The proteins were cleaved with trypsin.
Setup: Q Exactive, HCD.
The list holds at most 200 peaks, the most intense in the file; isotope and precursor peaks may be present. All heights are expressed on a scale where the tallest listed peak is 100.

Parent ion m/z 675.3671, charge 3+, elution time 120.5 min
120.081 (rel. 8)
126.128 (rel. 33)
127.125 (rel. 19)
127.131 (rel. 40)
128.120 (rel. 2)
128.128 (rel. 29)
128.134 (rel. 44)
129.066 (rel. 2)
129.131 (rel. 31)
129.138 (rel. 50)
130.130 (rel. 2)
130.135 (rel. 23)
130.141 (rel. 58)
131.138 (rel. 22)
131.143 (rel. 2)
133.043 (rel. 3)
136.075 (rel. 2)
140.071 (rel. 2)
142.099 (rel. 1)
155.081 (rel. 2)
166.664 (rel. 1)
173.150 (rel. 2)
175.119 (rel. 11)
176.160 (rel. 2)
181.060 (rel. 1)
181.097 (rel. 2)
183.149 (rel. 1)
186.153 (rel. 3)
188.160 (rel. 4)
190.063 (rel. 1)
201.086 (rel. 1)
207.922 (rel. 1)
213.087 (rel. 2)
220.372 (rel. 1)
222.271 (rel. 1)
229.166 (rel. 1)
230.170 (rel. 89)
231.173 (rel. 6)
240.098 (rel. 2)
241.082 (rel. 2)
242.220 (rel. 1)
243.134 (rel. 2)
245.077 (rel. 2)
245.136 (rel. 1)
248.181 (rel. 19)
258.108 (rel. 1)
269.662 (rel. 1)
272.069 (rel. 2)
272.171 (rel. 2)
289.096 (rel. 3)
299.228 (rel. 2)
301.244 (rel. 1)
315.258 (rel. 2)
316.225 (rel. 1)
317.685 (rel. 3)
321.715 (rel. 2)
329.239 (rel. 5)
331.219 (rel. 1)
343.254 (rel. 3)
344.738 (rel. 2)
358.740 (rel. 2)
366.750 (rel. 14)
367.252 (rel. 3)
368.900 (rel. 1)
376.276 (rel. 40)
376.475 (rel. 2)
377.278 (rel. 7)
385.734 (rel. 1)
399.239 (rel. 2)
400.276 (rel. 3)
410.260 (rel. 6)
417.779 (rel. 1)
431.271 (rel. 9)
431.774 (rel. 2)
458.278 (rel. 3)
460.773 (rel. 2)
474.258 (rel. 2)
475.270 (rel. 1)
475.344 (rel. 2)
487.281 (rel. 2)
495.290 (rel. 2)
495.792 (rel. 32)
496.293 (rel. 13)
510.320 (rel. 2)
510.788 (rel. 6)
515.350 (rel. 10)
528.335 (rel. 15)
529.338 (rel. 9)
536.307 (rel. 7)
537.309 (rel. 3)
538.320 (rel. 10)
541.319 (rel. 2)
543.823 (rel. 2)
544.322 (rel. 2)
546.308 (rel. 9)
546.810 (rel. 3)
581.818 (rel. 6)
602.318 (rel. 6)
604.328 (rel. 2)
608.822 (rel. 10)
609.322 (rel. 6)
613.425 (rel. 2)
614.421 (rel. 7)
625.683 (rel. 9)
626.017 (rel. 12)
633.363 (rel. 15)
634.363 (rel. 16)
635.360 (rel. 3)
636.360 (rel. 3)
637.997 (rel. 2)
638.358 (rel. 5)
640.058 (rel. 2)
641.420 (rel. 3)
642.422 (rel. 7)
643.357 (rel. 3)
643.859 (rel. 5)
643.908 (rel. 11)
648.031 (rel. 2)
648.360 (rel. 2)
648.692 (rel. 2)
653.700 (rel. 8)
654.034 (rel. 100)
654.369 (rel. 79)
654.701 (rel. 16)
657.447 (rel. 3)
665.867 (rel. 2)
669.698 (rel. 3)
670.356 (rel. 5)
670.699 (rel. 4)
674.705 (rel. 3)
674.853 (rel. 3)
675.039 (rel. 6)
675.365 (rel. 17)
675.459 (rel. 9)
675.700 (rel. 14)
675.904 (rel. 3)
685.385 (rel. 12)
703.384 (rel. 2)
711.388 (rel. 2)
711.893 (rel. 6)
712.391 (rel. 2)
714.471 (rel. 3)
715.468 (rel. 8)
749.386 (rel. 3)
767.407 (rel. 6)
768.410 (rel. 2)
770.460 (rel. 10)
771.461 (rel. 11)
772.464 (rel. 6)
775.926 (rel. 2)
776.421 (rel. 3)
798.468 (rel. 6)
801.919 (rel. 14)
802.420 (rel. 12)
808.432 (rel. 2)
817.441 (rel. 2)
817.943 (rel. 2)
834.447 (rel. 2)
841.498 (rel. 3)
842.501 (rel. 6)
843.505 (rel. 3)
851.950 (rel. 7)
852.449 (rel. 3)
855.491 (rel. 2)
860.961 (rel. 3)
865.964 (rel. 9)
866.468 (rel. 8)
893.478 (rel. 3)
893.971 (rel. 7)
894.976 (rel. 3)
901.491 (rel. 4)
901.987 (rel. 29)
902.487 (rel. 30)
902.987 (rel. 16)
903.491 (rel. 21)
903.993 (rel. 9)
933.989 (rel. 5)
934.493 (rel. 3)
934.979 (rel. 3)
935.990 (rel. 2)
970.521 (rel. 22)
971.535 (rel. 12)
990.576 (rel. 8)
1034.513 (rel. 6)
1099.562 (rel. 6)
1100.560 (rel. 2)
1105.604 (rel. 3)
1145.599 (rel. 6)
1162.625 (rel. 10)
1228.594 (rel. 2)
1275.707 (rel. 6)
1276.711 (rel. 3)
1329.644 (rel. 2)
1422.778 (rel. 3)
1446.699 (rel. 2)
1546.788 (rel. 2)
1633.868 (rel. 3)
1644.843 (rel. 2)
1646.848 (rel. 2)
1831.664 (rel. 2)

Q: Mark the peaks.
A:
ion	m/z
precursor-CH4SO+++	654.034
whole tag	230.170
precursor-CH4SO+++ 13C	654.369
reporter	130.141
reporter	129.138
reporter	128.134
reporter	127.131
y(1)+	376.276
reporter	126.128
y(6)++	495.792
reporter	129.131
reporter	128.128
reporter	130.135
reporter	131.138
b(7)-CH4SO+	970.521
reporter	127.125
precursor+++	675.365
precursor-CH4SO+++ 13C2	654.701
precursor+++ 13C	675.700
y(4)++	366.750
y(6)++ 13C	496.293
b(4)-CH4SO+	685.385
y(2)-NH3+	515.350
b(3)-CH4SO+	538.320
y(8)+	1162.625
y(5)++	431.271
y(6)+	990.576
y(4)-NH3+	715.468
immonium F	120.081
y(1)+ 13C	377.278
y(3)-NH3+	614.421
whole tag 13C	231.173
y(9)+	1275.707
b(5)-CH4SO+	798.468
y(10)++	711.893
b(8)-CH4SO+	1099.562
y(11)-NH3++	767.407
y(8)-NH3+	1145.599
b(7)+	1034.513
b(2)-CH4SO+	410.260
b(3)+	602.318
y(8)++	581.818
y(9)++	638.358
b(4)+	749.386
precursor-NH3+++	669.698
y(11)++ 13C	776.421
y(9)+ 13C	1276.711
y(7)+	1105.604
y(12)-CH4SO+	1633.868
y(4)++ 13C	367.252
y(10)+	1422.778
y(11)++	775.926
b(2)+	474.258
b(8)-CH4SO+ 13C	1100.560
b(10)-CH4SO+	1329.644
reporter	131.143
b(6)-CH4SO+	855.491
y(6)-NH3++	487.281
y(10)++ 13C	712.391
y(10)-NH3++	703.384
y(5)++ 13C	431.774
a(1)+	299.228
reporter	130.130
y(3)++	316.225

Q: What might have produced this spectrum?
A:
* [TMT6plex]-PM[Oxidation]QFLGDEETVRK[TMT6plex] (fairly high)
* [TMT6plex]-P[Oxidation]MQFLGDEETVRK[TMT6plex] (very low)
Positional isomers that this scan does not fully resolve.

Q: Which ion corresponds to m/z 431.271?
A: m/z 431.271 is due to y(5)++, that is, the last 5 residues (ETVRK), charge 2+.

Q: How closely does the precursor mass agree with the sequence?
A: The computed m/z is 675.3677; the error is therefore -1.0 ppm.

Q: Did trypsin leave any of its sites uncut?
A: No cut occurred after R12, so the count is 1.

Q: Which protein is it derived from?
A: Phosphoglycerate mutase 2 (PGAM2, P15259), residues 229 to 241; number of other genes with the same peptide: 1.